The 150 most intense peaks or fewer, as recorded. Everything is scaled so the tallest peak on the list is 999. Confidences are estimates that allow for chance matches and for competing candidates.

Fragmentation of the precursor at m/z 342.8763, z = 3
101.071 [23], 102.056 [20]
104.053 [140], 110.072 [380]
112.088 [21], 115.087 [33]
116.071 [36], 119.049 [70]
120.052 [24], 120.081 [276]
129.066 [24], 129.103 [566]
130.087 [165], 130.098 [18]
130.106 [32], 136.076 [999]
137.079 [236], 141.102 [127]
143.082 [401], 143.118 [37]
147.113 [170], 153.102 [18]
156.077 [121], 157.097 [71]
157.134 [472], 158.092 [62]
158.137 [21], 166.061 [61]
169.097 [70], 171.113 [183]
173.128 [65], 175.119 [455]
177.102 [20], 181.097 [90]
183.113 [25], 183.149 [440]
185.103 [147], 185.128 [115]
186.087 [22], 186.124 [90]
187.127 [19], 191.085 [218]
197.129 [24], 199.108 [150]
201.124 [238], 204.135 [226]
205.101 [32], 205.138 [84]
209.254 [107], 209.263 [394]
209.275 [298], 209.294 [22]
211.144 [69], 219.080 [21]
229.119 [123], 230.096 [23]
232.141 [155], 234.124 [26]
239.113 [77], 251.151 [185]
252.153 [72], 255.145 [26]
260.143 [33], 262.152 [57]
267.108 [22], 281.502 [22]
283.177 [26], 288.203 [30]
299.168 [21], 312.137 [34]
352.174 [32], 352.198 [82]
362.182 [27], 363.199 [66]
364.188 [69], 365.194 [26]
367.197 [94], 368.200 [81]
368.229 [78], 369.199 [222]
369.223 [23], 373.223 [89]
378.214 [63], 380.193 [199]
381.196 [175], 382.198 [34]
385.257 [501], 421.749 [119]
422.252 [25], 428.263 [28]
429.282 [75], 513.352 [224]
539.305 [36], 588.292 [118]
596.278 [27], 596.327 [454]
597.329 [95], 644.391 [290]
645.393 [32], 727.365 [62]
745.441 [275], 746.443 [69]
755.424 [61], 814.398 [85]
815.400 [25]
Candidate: LAPTMKPIR
P(correct): 99%
Modifications: none | Formula: C46H83N13O11S | Matched intensity: 23% | Precursor neutral mass: 1025.607 Da
Assigned peaks:
m/z 104.053: imm(M)
m/z 112.088: imm(R-NH3)
m/z 157.134: a2
m/z 158.092: y1-NH3
m/z 158.137: a2 M+1
m/z 175.119: y1
m/z 185.128: b2
m/z 281.502: y7 3+
m/z 288.203: y2
m/z 368.229: y3-NH3
m/z 373.223: y6 2+
m/z 385.257: y3
m/z 421.749: y7 2+
m/z 422.252: y7 2+ M+1
m/z 513.352: y4
m/z 644.391: y5
m/z 645.393: y5 M+1
m/z 745.441: y6
m/z 746.443: y6 M+1

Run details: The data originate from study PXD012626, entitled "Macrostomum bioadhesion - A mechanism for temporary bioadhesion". Sample: Macrostomum lignano. Footprint, tail tissue or PNA pull-down proteins reduced (DTT), alkylated (iodoacetamide), digested with trypsin, chymotrypsin, V8, LysC or LysN, ZipTip C18 cleanup; nano-HPLC C18 column coupled to Q Exactive. Sample conditions: strain: DV1; material: tail tissue; extract: deglycosylated. Enzymatic digestion was performed using trypsin. Fragment spectra were generated by HCD and measured on Q Exactive.